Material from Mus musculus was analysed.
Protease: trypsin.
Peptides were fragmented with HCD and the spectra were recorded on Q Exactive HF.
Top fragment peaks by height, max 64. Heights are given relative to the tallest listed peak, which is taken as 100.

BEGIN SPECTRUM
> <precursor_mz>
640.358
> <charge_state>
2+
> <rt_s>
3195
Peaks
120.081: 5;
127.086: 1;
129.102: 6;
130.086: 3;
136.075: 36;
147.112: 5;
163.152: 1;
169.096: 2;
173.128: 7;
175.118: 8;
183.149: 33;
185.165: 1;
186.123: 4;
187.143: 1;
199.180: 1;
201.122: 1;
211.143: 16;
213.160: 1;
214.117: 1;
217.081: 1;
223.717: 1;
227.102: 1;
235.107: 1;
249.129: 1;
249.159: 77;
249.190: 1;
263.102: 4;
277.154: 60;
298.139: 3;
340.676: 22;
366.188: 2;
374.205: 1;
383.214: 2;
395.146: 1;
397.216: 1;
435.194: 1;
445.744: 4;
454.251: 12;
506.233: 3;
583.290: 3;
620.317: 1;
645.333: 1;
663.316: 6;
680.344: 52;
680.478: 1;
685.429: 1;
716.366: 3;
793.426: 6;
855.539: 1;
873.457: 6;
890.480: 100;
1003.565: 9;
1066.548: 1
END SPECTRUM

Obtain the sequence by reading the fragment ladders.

The precursor, m/z 640.358 with charge state 2+, has neutral mass 1278.701 Da.

Stepping through the y ions from the C-terminus, beginning from water plus a proton (19.018):
y1 175.118: +156.100 = R
y3 383.214: +208.096 = possibly A + H (order not shown)
y4 454.251: +71.037 = A
y5 583.290: +129.039 = E
y6 680.344: +97.054 = P
y7 793.426: +113.082 = L/I
y8 890.480: +97.054 = P
y9 1003.565: +113.085 = L/I
MH+ exceeds the last y ion by 276.14, corresponding to possibly L/I + Y (order not shown)

Putting the steps together: <gap 276.14>LPLPEA<gap 208.096>R. This is not a full sequence. Any L could be I.

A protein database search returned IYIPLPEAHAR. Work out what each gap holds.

IY accounts for the 276.14 gap (calc. 276.147).
HA accounts for the 208.096 gap (calc. 208.096).
Total: 1278.708 Da calculated, 1278.701 Da from the precursor.

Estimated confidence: 0.99
Identified fragments: imm Y 136.075 | y1 175.118 | int(IP-28) 183.149 | int(IP) 211.143 | int(PE) 227.102 | a2 249.159 | b2 277.154 | int(PEA) 298.139 | y6^2+ 340.676 | y3-17 366.188 | int(YIP) 374.205 | y3 383.214 | y7^2+ 397.216 | int(PEAH) 435.194 | y8^2+ 445.744 | y4 454.251 | int(PEAHA) 506.233 | y5 583.290 | int(PLPEAH) 645.333 | y6-17 663.316 | y6 680.344 | y7 793.426 | y8-17 873.457 | y8 890.480 | y9 1003.565